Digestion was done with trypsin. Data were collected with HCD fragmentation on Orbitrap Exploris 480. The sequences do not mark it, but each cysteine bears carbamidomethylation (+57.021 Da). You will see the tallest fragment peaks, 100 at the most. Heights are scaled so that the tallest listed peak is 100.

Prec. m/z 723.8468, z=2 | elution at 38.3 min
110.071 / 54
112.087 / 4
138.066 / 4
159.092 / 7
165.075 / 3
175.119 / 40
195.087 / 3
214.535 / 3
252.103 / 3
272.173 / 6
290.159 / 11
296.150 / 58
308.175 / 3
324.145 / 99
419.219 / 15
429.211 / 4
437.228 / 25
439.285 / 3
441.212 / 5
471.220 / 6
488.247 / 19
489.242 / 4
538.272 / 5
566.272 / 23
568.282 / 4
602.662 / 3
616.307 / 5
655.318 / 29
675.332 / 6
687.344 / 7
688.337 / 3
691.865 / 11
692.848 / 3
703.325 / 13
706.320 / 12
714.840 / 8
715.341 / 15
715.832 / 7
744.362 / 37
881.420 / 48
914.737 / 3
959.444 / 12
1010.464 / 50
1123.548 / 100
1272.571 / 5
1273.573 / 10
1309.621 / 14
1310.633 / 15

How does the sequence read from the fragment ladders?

Neutral precursor mass: 1445.679 Da, from m/z 723.8468 at charge 2+.

Here is the y series, read from the C-terminus and starting from water plus a proton (19.018):
y1 175.119: +156.101 = R
y? 488.247: +313.128 = a gap, left open
y? 616.307: +128.060 = Q
y? 687.344: +71.037 = A
y? 744.362: +57.018 = G
y? 881.420: +137.058 = H
y? 1010.464: +129.044 = E
y? 1123.548: +113.084 = L/I
y? 1309.621: +186.073 = W
Difference between MH+ and the last y ion: 137.07 = H

b-ion series, N-terminus onward, starting at 1.007 (a proton):
b2 324.145: +323.138 = maybe H + W; order not shown
b3 437.228: +113.083 = L/I
b4 566.272: +129.044 = E
b5 703.325: +137.053 = H
b? 959.444: +256.119 = tentatively Q + Q
b? 1272.571: +313.127 = a gap, left open
The last b ion falls 156.10 short of MH+ minus water, which corresponds to R

Partial sequence: HWLEHGAQ[313.127]R. L stands for leucine or isoleucine, which have the same mass.

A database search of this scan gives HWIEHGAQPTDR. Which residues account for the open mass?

The gap of 313.127 is PTD, calculated 313.127.
The whole peptide comes to 1445.680 Da, against 1445.679 measured.

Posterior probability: 99%
Peaks accounted for: 1123.548 y10, 324.145 b2, 296.150 a2, 110.071 immonium H, 1010.464 y9, 881.420 y8, 175.119 y1, 744.362 y7, 655.318 y11++, 437.228 b3, 566.272 b4, 488.247 y4, 1310.633 y11 13C, 715.341 parent-NH3++, 419.219 b3-H2O, 1309.621 y11, 703.325 b5, 959.444 b8, 714.840 parent-H2O++, 159.092 immonium W, 687.344 y6, 675.332 a5, 471.220 y4-NH3, 616.307 y5, 1272.571 b11, 441.212 y8++, 112.087 immonium R-NH3, 429.211 int(WIE), 195.087 int(HG)